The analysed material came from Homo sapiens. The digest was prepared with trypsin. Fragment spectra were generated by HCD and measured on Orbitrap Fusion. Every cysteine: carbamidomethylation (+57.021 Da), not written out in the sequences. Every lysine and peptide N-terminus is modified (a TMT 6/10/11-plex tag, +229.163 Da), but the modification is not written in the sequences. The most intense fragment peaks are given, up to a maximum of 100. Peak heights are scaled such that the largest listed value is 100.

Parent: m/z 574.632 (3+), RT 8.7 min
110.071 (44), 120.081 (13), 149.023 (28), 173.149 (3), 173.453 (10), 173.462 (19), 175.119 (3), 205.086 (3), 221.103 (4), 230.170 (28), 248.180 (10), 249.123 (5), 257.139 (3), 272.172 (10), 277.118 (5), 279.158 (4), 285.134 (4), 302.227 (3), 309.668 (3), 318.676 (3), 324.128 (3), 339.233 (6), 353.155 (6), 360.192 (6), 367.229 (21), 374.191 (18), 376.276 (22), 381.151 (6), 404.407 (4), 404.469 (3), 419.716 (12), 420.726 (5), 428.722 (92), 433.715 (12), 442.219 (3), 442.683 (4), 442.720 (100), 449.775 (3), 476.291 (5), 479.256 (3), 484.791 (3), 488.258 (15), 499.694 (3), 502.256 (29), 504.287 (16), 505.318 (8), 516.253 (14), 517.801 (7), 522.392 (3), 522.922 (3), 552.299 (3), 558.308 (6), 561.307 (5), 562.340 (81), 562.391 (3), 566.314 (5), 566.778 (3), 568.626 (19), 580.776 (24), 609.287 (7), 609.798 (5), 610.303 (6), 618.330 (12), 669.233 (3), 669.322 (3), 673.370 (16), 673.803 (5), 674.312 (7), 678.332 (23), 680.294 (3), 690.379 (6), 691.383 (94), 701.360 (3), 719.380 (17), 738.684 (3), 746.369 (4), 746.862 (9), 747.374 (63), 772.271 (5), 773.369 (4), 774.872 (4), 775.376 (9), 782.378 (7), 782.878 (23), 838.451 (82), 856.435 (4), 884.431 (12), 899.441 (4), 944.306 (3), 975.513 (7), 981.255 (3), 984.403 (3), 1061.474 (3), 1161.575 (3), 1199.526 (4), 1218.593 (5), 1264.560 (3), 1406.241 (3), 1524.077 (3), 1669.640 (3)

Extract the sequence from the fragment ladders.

Charge 3+ and m/z 574.632 put the neutral mass of the precursor at 1720.874 Da.

The y-ion series, read from the C-terminus, with a start of 19.018 (water plus a proton):
y1 376.276: +357.258 = K(+229.16)
y2 505.318: +129.042 = E
y3 562.340: +57.022 = G
y4 691.383: +129.043 = E
y5 838.451: +147.068 = F
y6 975.513: +137.062 = H
y 1161.575: +186.062 = a gap, perhaps W, or A + D, or E + G
y 1218.593: +57.018 = G
Difference between MH+ and the last y ion: 503.29 = perhaps H + H, after taking off the terminal +229.16

The b series is read from the N-terminus and starts from a proton (1.007):
b1 367.229: +366.222 = H with the terminal +229.16
b2 504.287: +137.058 = H
b3 561.307: +57.020 = G
b4 618.330: +57.023 = G
b5 747.374: +129.044 = E
b6 884.431: +137.057 = H

With a calculated mass of 1720.869 Da, HHGGEHFEGEK is the matched peptide.

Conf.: 0.99
Annotation: [(376.28, "y1"), (505.32, "y2"), (562.34, "y3"), (691.38, "y4"), (838.45, "y5"), (975.51, "y6"), (488.26, "y6²⁺"), (1161.58, "y8"), (1218.59, "y9"), (609.80, "y9²⁺"), (678.33, "y10²⁺"), (367.23, "b1"), (504.29, "b2"), (561.31, "b3"), (618.33, "b4"), (309.67, "b4²⁺"), (747.37, "b5"), (374.19, "b5²⁺"), (884.43, "b6"), (442.72, "b6²⁺"), (516.25, "b7²⁺"), (580.78, "b8²⁺"), (609.29, "b9²⁺"), (673.80, "b10²⁺"), (673.37, "y4-H2O"), (479.26, "y6-H2O²⁺"), (669.32, "y10-H2O²⁺"), (433.72, "b6-H2O²⁺"), (339.23, "a1"), (476.29, "a2"), (719.38, "a5"), (856.44, "a6"), (568.63, "parent-H2O³⁺"), (249.12, "FE-CO internal"), (257.14, "HF-CO internal"), (277.12, "FE internal"), (285.13, "HF internal"), (324.13, "GEH internal"), (381.15, "HGGE internal"), (110.07, "imm. H"), (120.08, "imm. F"), (230.17, "intact tag"), (610.30, "y9²⁺ iso1")]